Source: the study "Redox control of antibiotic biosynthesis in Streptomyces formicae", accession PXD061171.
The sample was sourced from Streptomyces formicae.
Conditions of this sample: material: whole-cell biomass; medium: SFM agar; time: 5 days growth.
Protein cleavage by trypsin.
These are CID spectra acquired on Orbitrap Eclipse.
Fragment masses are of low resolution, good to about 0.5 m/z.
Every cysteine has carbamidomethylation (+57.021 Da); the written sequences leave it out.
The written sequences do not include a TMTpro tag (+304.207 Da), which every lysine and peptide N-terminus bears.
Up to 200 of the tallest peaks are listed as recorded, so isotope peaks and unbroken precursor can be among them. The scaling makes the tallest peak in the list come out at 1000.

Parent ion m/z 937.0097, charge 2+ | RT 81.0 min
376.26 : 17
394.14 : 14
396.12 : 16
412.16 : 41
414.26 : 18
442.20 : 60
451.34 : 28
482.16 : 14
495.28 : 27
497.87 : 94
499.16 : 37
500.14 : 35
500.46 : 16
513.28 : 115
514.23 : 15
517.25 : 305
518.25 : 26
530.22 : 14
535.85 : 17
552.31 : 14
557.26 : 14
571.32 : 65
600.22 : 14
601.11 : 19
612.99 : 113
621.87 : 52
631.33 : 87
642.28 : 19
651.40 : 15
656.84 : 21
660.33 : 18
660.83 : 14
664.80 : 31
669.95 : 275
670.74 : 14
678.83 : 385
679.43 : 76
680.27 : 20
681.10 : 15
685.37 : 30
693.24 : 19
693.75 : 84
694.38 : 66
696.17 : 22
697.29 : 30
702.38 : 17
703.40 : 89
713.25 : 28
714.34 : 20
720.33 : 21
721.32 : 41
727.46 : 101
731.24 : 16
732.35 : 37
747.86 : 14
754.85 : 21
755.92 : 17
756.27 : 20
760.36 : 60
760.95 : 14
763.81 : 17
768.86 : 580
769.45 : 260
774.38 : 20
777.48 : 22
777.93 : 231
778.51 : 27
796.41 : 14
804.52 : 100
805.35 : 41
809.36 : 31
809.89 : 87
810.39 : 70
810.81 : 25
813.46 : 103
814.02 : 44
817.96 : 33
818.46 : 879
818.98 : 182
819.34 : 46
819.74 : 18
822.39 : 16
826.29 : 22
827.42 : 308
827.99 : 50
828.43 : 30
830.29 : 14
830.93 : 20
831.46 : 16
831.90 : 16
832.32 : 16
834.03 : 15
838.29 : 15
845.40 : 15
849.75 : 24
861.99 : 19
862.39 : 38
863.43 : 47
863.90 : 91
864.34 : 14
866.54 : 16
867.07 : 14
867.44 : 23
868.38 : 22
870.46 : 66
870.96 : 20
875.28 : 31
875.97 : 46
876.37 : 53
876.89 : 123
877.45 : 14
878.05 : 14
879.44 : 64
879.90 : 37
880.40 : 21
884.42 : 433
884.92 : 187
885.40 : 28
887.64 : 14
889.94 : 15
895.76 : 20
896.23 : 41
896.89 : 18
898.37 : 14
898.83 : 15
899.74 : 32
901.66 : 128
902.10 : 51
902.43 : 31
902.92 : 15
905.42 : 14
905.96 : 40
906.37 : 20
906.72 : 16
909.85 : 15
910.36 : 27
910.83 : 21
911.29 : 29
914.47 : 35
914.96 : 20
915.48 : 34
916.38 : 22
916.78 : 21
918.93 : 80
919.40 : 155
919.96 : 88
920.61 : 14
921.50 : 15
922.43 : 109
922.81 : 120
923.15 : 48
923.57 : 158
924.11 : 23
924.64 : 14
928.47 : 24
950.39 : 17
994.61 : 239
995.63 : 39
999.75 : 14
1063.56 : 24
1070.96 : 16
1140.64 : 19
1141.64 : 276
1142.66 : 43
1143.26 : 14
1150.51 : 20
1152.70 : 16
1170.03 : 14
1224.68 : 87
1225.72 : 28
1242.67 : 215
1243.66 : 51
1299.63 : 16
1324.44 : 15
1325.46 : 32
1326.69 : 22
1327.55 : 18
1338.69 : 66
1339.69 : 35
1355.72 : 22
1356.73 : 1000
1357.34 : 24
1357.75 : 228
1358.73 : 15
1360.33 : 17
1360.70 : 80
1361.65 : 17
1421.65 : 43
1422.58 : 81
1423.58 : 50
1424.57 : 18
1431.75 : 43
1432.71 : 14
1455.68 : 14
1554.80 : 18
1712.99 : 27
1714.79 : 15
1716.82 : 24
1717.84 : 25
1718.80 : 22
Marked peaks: 442.20 [b1+], 495.28 [b2-H2O+], 497.87 [b7++], 513.28 [b2+], 514.23 [b2+ iso1], 517.25 [y5+], 518.25 [y5+ iso1], 612.99 [b9-H2O++], 631.33 [y6+], 678.83 [b10++], 679.43 [b4-H2O+], 680.27 [b4-H2O+ iso1], 697.29 [b4+], 727.46 [b11++], 732.35 [y7+], 768.86 [b12-H2O++], 777.93 [b12++], 810.39 [b5+], 818.46 [b13-H2O++], 827.42 [b13++], 862.39 [y8-NH3+], 879.44 [y8+], 884.42 [b14++], 923.57 [b6+], 994.61 [b7+], 995.63 [b7+ iso1], 1063.56 [y10+], 1141.64 [b8+], 1142.66 [b8+ iso1], 1224.68 [b9-H2O+], 1225.72 [b9-H2O+ iso1], 1242.67 [b9+], 1243.66 [b9+ iso1], 1338.69 [b10-H2O+], 1356.73 [b10+], 1360.70 [y13+], 1361.65 [y13+ iso1], 1431.75 [y14+], 1432.71 [y14+ iso1]
First choice: HAPSLLAFTNPTVNS, 99%
Mods: only the fixed ones; Calculated mass: 1872.0066 Da; Precursor error: -0.9 ppm; Explained intensity: 52%; Observed mass: 1872.005 Da; Termini: one end was not made by the enzyme; Stretches of unproven order: P3-S4